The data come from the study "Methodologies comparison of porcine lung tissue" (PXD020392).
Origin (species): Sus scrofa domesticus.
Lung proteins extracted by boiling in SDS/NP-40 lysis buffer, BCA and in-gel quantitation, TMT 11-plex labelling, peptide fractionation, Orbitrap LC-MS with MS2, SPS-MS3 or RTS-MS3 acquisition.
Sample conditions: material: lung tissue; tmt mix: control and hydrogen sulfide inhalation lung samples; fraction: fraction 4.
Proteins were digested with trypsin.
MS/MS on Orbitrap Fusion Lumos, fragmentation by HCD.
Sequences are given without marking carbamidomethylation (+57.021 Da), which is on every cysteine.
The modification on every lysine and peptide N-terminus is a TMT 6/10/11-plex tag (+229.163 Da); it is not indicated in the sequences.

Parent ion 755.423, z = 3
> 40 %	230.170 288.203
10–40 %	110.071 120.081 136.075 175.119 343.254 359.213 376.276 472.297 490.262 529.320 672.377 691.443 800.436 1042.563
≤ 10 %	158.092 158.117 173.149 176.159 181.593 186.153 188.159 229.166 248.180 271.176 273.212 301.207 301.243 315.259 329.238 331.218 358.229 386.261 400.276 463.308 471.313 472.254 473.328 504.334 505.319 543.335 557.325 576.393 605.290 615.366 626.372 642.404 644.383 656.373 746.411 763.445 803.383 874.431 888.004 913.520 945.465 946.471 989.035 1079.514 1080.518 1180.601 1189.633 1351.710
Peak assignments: 230.17 is intact tag; 288.20 is y(2); 175.12 is y(1); 359.21 is b(1); 120.08 is immonium F; 490.26 is y(4); 800.44 is b(5); 672.38 is b(4); 472.30 is b(2); 1042.56 is b(7); 529.32 is y(7)-H2O²⁺; 543.34 is b(3); 331.22 is a(1); 888.00 is b(11)²⁺; 605.29 is y(5); 644.38 is a(4); 271.18 is y(2)-NH3; 913.52 is b(6); 158.09 is y(1)-NH3; 472.25 is y(4)-H2O; 989.04 is b(13)²⁺; 1189.63 is b(8)
Peptide call: ELAEQLEFIKN[Deamidated]SDIR, probability 99%
Molecular formula: C95[13C]8H168N22[15N]2O32
Bonds covered: 12 of 14
Measured neutral mass: 2263.247 Da
Order taken from the database: I9-K10, S12-D13